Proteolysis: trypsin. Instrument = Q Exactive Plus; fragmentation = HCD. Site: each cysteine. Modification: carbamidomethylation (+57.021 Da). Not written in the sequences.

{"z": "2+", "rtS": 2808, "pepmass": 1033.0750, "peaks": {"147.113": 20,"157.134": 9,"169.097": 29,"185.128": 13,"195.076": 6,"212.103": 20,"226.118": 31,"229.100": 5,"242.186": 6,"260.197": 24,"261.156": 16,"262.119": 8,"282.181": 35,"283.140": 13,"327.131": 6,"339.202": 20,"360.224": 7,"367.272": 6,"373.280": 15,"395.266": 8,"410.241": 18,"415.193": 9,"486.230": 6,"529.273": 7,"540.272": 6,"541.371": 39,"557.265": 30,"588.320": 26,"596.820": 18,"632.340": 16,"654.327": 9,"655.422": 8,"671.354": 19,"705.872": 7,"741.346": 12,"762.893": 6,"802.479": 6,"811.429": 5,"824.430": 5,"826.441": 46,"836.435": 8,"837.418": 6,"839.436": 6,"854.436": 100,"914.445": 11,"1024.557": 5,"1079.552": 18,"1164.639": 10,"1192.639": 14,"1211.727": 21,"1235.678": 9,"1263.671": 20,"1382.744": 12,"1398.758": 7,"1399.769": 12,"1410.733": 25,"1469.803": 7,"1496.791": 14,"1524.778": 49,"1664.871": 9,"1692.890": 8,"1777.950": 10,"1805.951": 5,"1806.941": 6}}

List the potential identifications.
REEAAPSIPQLAFNPALLK - 0.99

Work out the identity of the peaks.
147.11 y1; 157.13 int(LA-CO); 169.10 int(AP); 185.13 int(LA); 212.10 int(NP); 226.12 int(PQ); 242.19 y2-H2O; 260.20 y2; 262.12 int(FN); 282.18 int(PAL); 283.14 int(NPA); 339.20 int(IPQ); 373.28 y3; 395.27 int(PALL); 410.24 int(PQLA); 415.19 b3; 486.23 b4; 529.27 a5; 540.27 b10++; 541.37 y5; 557.27 b5; 596.82 b11++; 632.34 b12++; 654.33 b6; 655.42 y6; 671.35 int(PQLAFN); 705.87 b13++; 741.35 b7; 762.89 b14++; 802.48 y7; 811.43 b15++; 826.44 a8; 836.44 b8-H2O; 837.42 b8-NH3; 854.44 b8; 1024.56 precursor-NH3++; 1079.55 b10; 1164.64 a11; 1192.64 b11; 1211.73 y11; 1235.68 a12; 1263.67 b12; 1382.74 a13; 1410.73 b13; 1496.79 a14; 1524.78 b14; 1664.87 a16; 1692.89 b16; 1777.95 a17; 1805.95 b17; 1806.94 b17 isotope